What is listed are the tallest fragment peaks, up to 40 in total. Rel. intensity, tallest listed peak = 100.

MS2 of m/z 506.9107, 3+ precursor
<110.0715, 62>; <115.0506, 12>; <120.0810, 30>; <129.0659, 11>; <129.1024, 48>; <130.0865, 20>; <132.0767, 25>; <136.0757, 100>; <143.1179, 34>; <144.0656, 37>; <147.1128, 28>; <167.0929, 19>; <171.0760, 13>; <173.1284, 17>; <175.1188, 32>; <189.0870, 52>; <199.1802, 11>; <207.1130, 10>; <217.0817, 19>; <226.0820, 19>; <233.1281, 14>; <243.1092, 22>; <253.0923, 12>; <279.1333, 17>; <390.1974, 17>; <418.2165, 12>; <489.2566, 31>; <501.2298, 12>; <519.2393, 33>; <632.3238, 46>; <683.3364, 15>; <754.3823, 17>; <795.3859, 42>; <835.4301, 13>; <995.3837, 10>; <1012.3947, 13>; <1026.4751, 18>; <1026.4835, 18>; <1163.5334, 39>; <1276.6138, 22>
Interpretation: NQLHDEVH[Carbamidomethyl]QWR
Probability: 0.75
Observed mass: 1517.710 Da
Peak labels: Imm-H = 110.0715; y8 = 1163.5334; y1 = 175.1188; y3 = 489.2566; y9 = 1276.6138; b2 = 243.1092; b2-NH3 = 226.0820; y7 = 1026.4751; y4 = 683.3364

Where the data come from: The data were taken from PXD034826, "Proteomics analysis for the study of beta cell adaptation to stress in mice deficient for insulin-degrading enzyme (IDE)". Sample from Mus musculus. Islets (~100 per mouse) lysed in RIPA, ethanol-precipitated, reduced/alkylated (TCEP/CAA), trypsin digested; nanoLC on 50 cm C18 column, 180 min gradient, Q Exactive Plus, top-10 data-dependent HCD, triplicate injections. Protein digestion was performed with trypsin. Note that fragments of known charge are reported as if singly charged.